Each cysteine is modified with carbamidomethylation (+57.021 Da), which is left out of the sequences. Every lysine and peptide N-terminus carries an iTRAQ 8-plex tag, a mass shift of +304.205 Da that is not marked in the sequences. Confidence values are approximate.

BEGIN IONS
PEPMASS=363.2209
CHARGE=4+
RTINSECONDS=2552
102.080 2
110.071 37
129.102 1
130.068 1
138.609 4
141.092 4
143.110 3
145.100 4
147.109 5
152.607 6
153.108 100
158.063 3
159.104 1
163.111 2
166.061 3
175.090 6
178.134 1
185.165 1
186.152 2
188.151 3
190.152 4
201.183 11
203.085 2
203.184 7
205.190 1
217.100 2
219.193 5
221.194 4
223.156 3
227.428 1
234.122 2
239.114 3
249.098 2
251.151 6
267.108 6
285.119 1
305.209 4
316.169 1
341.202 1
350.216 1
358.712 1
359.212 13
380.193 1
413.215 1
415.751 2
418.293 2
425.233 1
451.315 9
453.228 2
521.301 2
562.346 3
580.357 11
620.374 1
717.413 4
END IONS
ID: LMALEHK - 0.65; or LMALHEK - 0.20
The peaks leave doubt about the order of one residue pair.
Precursor neutral mass: 1448.854 Da
Explained peaks, assuming the first: 110.071 (Imm-H), 305.209 (intact tag), 316.169 (int MAL), 358.712 (prec-H2O^4), 359.212 (y3^2), 380.193 (int LEH), 415.751 (y4^2), 418.293 (b1), 451.315 (y1), 620.374 (b3), 717.413 (y3)

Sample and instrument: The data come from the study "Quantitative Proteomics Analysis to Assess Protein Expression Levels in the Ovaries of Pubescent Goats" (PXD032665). Derived from Capra hircus. Sample details: strain: Anhui white goat; material: ovary; itraq mix: prepubertal and pubertal ovaries. Proteins were subjected to digestion with trypsin. Spectrometer: Q Exactive HF.